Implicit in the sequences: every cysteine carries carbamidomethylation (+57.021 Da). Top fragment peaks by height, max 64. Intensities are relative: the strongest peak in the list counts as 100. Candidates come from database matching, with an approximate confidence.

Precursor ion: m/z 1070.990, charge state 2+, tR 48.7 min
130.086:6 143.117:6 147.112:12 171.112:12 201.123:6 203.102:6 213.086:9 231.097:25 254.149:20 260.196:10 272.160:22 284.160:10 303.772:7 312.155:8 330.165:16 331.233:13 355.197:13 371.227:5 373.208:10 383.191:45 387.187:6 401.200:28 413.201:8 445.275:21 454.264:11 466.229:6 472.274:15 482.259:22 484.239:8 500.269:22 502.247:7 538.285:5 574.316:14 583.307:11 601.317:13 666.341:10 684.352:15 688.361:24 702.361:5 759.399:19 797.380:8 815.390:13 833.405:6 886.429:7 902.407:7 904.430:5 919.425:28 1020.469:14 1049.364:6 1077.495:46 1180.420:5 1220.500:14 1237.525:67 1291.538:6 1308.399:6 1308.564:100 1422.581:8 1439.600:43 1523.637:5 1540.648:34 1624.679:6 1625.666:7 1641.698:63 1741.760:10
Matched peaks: y12 (1308.564); y11 (1237.525); y15 (1641.698); y10 (1077.495); b4-H2O (383.191); y13 (1439.600); y14 (1540.648); b4 (401.200); y8 (919.425); int(TE) (231.097); y6 (688.361); b3 (272.160); b5-H2O (482.259); b5 (500.269); y4 (445.275); b3-H2O (254.149); y7 (759.399); int(TEV) (330.165); b7-H2O (684.352); a5 (472.274); y5 (574.316); y9 (1020.469); y11-NH3 (1220.500); y3 (331.233); b6 (601.317); b8-H2O (815.390); b2 (171.112); y1 (147.112); b6-H2O (583.307); y2 (260.196); a4 (373.208); int(TE-H2O) (213.086); int(TEV-H2O) (312.155); y13-NH3 (1422.581); y8-NH3 (902.407); b9-H2O (886.429); int(TT) (203.102); y15-NH3 (1624.679); b8 (833.405); a2 (143.117); int(VT) (201.123); y1-NH3 (130.086); y12-NH3 (1291.538); b7 (702.361)
Candidate: GLTEVTTMACGTCANENALK [secure]
Modified residues: only the fixed ones; Bond coverage: 18 of 19; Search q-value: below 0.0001; Order not shown by the fragments: G1-L2

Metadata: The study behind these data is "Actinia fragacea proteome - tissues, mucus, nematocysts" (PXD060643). The material is from Actinia fragacea. Sample details: material: nematocysts; extract: SDT buffer protein extract, trypsin digest. Digestion of the proteins employed trypsin. Instrument = Q Exactive HF.